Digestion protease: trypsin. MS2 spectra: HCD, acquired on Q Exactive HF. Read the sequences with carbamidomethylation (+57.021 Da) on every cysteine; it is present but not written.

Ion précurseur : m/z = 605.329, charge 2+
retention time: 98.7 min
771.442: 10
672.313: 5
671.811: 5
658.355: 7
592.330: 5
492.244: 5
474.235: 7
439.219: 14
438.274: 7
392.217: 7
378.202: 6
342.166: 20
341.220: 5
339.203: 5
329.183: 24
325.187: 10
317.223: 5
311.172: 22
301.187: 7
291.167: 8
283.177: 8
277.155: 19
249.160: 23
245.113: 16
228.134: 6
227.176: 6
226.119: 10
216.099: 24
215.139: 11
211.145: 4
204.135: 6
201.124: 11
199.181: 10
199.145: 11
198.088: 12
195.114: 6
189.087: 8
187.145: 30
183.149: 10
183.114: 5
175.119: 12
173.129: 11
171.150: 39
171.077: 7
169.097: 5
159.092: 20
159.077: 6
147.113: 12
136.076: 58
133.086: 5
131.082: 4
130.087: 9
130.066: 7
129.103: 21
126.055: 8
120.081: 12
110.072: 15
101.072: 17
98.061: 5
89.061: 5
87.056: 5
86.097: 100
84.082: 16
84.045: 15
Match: APQVYVLPPPE
P(correct): 70%
Measured neutral mass: 1208.643 Da
Fragment ions: [(84.045, "Imm-E-H2O"), (86.097, "Imm-L/I"), (101.072, "Imm-Q"), (136.076, "Imm-Y"), (169.097, "b2+"), (245.113, "y2+"), (325.187, "int PQV"), (342.166, "y3+"), (439.219, "y4+"), (658.355, "b6+"), (771.442, "b7+")]